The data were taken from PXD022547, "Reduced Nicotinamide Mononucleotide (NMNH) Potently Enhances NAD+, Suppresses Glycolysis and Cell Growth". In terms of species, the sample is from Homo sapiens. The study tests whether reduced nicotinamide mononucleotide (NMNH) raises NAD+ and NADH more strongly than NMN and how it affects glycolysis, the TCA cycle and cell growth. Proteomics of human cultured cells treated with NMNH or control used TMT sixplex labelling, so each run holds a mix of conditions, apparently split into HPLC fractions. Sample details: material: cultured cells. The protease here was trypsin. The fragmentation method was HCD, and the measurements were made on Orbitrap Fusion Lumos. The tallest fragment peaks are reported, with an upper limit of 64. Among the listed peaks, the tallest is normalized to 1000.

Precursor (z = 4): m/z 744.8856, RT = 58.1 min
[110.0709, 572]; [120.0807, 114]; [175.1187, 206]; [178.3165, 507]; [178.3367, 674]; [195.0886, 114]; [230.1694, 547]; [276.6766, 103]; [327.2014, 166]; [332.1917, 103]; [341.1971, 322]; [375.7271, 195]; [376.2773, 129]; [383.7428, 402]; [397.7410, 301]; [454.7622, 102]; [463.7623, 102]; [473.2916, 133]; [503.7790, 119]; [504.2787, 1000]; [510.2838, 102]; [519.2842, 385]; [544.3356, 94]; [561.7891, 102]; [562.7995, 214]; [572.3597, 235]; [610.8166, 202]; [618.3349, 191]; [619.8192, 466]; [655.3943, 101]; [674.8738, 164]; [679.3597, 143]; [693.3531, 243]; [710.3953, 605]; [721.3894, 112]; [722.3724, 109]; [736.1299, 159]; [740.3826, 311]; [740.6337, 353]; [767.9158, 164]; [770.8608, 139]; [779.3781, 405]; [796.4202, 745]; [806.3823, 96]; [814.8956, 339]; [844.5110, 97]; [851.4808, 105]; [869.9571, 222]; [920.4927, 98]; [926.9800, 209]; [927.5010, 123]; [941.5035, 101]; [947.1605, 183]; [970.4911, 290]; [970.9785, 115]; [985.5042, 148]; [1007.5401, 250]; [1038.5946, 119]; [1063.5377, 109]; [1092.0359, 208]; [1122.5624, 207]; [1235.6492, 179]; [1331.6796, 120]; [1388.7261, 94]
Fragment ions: 175.1187: y1+ | 375.7271: y4++ | 1007.5401: y7+ | 504.2787: y7++ | 561.7891: y8++ | 1235.6492: y9+ | 618.3349: y9++ | 674.8738: y10++ | 710.3953: y11++ | 767.9158: y12++ | 796.4202: y13++ | 869.9571: y14++ | 926.9800: y15++ | 970.4911: y16++ | 1063.5377: y18++ | 1092.0359: y19++ | 947.1605: y23+++ | 195.0886: b2+ | 276.6766: b3++ | 341.1971: b4++ | 397.7410: b5++ | 454.7622: b7++ | 519.2842: b8++ | 562.7995: b9++ | 619.8192: b10++ | 693.3531: b11++ | 779.3781: b13++ | 814.8956: b14++ | 985.5042: b17++ | 332.1917: b4-H2O++ | 510.2838: b8-H2O++ | 610.8166: b10-H2O++ | 770.8608: b13-NH3++ | 806.3823: b14-NH3++ | 740.3826: precursor-H2O++++ | 740.6337: precursor-NH3++++ | 110.0709: imm. H | 120.0807: imm. F | 230.1694: intact tag
Ranked matches: {"HGK[TMT6plex]ELGGESNFGDALLDAGESMK[TMT6plex]R": "confident, 99%"}
PTMs: a TMT 6/10/11-plex tag on K3 and a TMT 6/10/11-plex tag on K23 | Elemental formula: C121[13C]8H208N34[15N]2O42S | Intensity explained: 71% | Backbone bonds with an ion: 19 of 23 | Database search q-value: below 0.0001 | From protein: Endophilin-A2 (SH3GL1, Q99961) | Protein's organism: Homo sapiens | Precursor neutral mass: 2975.513 Da | Residues whose order the peaks leave open: A18-E20, S21-K23